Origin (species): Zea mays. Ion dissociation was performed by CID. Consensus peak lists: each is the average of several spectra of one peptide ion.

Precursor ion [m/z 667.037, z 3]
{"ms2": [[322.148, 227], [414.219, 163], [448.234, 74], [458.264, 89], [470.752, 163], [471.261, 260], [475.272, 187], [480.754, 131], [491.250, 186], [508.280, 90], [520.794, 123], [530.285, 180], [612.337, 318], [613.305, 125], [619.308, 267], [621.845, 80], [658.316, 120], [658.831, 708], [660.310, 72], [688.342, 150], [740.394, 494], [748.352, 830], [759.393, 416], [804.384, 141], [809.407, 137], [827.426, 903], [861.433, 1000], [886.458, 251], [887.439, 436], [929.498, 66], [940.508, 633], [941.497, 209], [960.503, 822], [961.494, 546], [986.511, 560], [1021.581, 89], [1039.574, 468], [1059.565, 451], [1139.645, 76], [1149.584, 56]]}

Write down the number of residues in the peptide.
20 residues in total.

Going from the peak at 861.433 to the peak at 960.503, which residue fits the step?
The two peaks differ by 99.070; this matches valine (V), residue mass 99.068.

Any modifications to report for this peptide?
No reportable modification.

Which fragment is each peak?
y5 475.272; y6 +H 612.337; y8 +GA 740.394; y9 +S 827.426; y9++ 414.219; y10 +L 940.508; y10++ 470.752; y11 +V 1039.574; b5 491.250; b6 +Q 619.308; b7 +E 748.352; b8 +L 861.433; b9 +V 960.503; b9++ 480.754; b10 +V 1059.565; b10++ 530.285; y9-H2O 809.407; y10 isotope 941.497; b9 isotope 961.494

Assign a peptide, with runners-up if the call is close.
KGFSAQELVVLSGAHTIGGK, confident, 99%

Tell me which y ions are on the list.
y5, y6, y8, y9, y10 and y11.